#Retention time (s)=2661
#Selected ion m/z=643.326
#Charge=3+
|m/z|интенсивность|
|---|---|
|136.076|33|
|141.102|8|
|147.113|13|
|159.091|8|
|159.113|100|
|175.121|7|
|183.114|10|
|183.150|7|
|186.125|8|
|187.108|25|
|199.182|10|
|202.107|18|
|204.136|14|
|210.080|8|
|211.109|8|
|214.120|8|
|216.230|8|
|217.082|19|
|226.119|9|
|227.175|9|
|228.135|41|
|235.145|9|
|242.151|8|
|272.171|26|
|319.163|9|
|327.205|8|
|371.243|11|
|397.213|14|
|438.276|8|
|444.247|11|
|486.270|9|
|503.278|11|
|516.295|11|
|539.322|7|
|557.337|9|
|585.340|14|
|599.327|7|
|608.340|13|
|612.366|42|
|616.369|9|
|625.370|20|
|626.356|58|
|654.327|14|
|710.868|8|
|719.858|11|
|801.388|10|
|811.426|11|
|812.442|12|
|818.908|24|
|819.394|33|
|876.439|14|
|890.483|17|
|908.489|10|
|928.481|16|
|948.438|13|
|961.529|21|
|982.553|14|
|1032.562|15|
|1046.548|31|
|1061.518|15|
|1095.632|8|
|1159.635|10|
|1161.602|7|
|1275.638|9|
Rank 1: INVYYNEAAGNK[+57.0215]YVPR
Probability: 70%
Not ruled out: something else - 30%
Precursor neutral mass: 1926.956 Da
What each peak is: 136.08 [immonium Y], 175.12 [y(1)], 186.13 [y(3)^2+], 211.11 [b(2)-17], 228.14 [b(2)], 272.17 [y(2)], 327.21 [b(3)], 371.24 [y(3)], 516.30 [y(4)-18], 719.86 [y(12)^2+], 801.39 [y(13)^2+], 890.48 [y(7)], 961.53 [y(8)], 1032.56 [y(9)], 1161.60 [y(10)], 1275.64 [y(11)]

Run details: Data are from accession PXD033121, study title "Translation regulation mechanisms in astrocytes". The material is from Mus musculus. Enzyme: trypsin. MS/MS on Q Exactive HF, fragmentation by HCD.